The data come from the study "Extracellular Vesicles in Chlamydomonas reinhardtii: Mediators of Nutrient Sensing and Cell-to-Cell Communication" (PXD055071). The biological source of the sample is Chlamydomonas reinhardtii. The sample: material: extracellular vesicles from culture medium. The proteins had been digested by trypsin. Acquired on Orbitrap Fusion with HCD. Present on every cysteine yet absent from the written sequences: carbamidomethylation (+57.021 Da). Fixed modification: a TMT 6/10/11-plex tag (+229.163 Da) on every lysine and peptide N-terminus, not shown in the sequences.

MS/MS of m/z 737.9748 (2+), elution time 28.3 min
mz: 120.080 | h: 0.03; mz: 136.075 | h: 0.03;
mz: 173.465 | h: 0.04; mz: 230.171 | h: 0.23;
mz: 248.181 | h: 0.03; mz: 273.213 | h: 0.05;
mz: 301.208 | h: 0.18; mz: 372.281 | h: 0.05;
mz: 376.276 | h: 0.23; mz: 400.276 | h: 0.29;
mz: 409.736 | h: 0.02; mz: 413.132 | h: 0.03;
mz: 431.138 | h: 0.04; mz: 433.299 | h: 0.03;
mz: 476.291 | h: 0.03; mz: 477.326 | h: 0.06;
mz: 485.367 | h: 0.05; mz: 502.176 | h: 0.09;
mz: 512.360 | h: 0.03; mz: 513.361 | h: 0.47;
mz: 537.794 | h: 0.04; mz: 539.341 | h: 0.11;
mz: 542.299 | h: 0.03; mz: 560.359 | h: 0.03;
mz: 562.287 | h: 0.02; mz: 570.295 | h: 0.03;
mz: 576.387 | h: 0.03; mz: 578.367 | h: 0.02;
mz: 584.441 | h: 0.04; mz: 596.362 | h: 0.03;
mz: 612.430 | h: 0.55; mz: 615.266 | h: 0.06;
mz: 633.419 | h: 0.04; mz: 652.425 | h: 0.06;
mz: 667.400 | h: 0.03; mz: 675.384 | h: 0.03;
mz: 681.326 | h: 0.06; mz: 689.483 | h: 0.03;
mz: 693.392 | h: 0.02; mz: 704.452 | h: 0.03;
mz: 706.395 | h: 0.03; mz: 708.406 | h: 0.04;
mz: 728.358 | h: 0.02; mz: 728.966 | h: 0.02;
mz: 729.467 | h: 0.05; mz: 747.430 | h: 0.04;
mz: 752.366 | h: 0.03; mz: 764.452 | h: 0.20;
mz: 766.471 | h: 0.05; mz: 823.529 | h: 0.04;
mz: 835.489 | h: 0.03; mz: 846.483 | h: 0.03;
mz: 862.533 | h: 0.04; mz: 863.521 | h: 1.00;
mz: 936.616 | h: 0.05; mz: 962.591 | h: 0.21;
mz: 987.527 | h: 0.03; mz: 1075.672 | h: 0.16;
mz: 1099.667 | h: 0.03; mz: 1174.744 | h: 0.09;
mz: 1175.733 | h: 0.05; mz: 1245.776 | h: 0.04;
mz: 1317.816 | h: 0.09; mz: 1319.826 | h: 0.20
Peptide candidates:
1. AVIVPNLYK [0.99]
Theoretical neutral mass: 1473.9325 Da | Precursor mass error: +1.7 ppm | Cleavages seen: 8 of 8 | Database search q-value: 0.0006 | Observed mass: 1473.935 Da
Peak labels:
mz: 120.080 | h: 0.03 | assignment: n/a; mz: 136.075 | h: 0.03 | assignment: Y immonium;
mz: 173.465 | h: 0.04 | assignment: n/a; mz: 230.171 | h: 0.23 | assignment: intact tag;
mz: 248.181 | h: 0.03 | assignment: n/a; mz: 273.213 | h: 0.05 | assignment: a1;
mz: 301.208 | h: 0.18 | assignment: b1; mz: 372.281 | h: 0.05 | assignment: a2;
mz: 376.276 | h: 0.23 | assignment: y1; mz: 400.276 | h: 0.29 | assignment: b2;
mz: 409.736 | h: 0.02 | assignment: n/a; mz: 413.132 | h: 0.03 | assignment: n/a;
mz: 431.138 | h: 0.04 | assignment: n/a; mz: 433.299 | h: 0.03 | assignment: n/a;
mz: 476.291 | h: 0.03 | assignment: n/a; mz: 477.326 | h: 0.06 | assignment: n/a;
mz: 485.367 | h: 0.05 | assignment: a3; mz: 502.176 | h: 0.09 | assignment: n/a;
mz: 512.360 | h: 0.03 | assignment: n/a; mz: 513.361 | h: 0.47 | assignment: b3;
mz: 537.794 | h: 0.04 | assignment: n/a; mz: 539.341 | h: 0.11 | assignment: y2;
mz: 542.299 | h: 0.03 | assignment: n/a; mz: 560.359 | h: 0.03 | assignment: n/a;
mz: 562.287 | h: 0.02 | assignment: n/a; mz: 570.295 | h: 0.03 | assignment: n/a;
mz: 576.387 | h: 0.03 | assignment: n/a; mz: 578.367 | h: 0.02 | assignment: n/a;
mz: 584.441 | h: 0.04 | assignment: n/a; mz: 596.362 | h: 0.03 | assignment: n/a;
mz: 612.430 | h: 0.55 | assignment: b4; mz: 615.266 | h: 0.06 | assignment: n/a;
mz: 633.419 | h: 0.04 | assignment: n/a; mz: 652.425 | h: 0.06 | assignment: y3;
mz: 667.400 | h: 0.03 | assignment: n/a; mz: 675.384 | h: 0.03 | assignment: n/a;
mz: 681.326 | h: 0.06 | assignment: n/a; mz: 689.483 | h: 0.03 | assignment: n/a;
mz: 693.392 | h: 0.02 | assignment: n/a; mz: 704.452 | h: 0.03 | assignment: n/a;
mz: 706.395 | h: 0.03 | assignment: n/a; mz: 708.406 | h: 0.04 | assignment: n/a;
mz: 728.358 | h: 0.02 | assignment: n/a; mz: 728.966 | h: 0.02 | assignment: precursor-H2O(2+);
mz: 729.467 | h: 0.05 | assignment: precursor-NH3(2+); mz: 747.430 | h: 0.04 | assignment: n/a;
mz: 752.366 | h: 0.03 | assignment: n/a; mz: 764.452 | h: 0.20 | assignment: n/a;
mz: 766.471 | h: 0.05 | assignment: y4; mz: 823.529 | h: 0.04 | assignment: b6;
mz: 835.489 | h: 0.03 | assignment: n/a; mz: 846.483 | h: 0.03 | assignment: n/a;
mz: 862.533 | h: 0.04 | assignment: n/a; mz: 863.521 | h: 1.00 | assignment: y5;
mz: 936.616 | h: 0.05 | assignment: b7; mz: 962.591 | h: 0.21 | assignment: y6;
mz: 987.527 | h: 0.03 | assignment: n/a; mz: 1075.672 | h: 0.16 | assignment: y7;
mz: 1099.667 | h: 0.03 | assignment: b8; mz: 1174.744 | h: 0.09 | assignment: y8;
mz: 1175.733 | h: 0.05 | assignment: n/a; mz: 1245.776 | h: 0.04 | assignment: n/a;
mz: 1317.816 | h: 0.09 | assignment: n/a; mz: 1319.826 | h: 0.20 | assignment: n/a